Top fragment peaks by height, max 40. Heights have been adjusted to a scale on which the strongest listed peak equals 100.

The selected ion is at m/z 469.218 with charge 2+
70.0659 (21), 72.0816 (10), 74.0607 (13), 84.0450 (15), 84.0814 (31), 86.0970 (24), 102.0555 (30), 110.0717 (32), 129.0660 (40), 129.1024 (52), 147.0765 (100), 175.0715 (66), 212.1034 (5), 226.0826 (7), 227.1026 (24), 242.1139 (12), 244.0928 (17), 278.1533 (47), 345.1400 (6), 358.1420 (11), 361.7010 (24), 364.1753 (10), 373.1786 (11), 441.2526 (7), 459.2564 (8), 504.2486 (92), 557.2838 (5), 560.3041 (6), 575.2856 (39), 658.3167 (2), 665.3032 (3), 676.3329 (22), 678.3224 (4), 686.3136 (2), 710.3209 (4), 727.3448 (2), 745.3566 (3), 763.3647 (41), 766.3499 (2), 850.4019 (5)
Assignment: SSSTAPEMK
Chance of being right: 0.99
Molecular formula: C37H64N10O16S
Theoretical neutral mass: 936.4222 Da
Cleavages seen: 6 of 8
Source protein: Transcription factor 20 (Tcf20, Q9EPQ8)
Taxon: Mus musculus
Neutral mass: 936.421 Da
Marked peaks: y2 = 278.1533 | y4 = 504.2486 | y5 = 575.2856 | y6 = 676.3329 | y7 = 763.3647 | y8 = 850.4019 | b2 = 175.0715 | y1-H2O = 129.1024 | y6-H2O = 658.3167 | y7-H2O = 745.3566 | y7-H2O++ = 373.1786 | b3-H2O = 244.0928 | b4-H2O = 345.1400 | a2 = 147.0765 | internal PE = 227.1026 | internal PEM = 358.1420 | imm(P) = 70.0659 | imm(T) = 74.0607 | imm(E-H2O) = 84.0450 | imm(K-NH3) = 84.0814 | imm(E) = 102.0555

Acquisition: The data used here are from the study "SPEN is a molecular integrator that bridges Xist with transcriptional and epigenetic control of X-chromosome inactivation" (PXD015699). Organism: Mus musculus. Sample conditions: material: nuclear extract; extract: GFP-trap immunoprecipitate. Peptides were produced with trypsin as the protease. The spectra come from Q Exactive HF-X, and fragmentation was by HCD.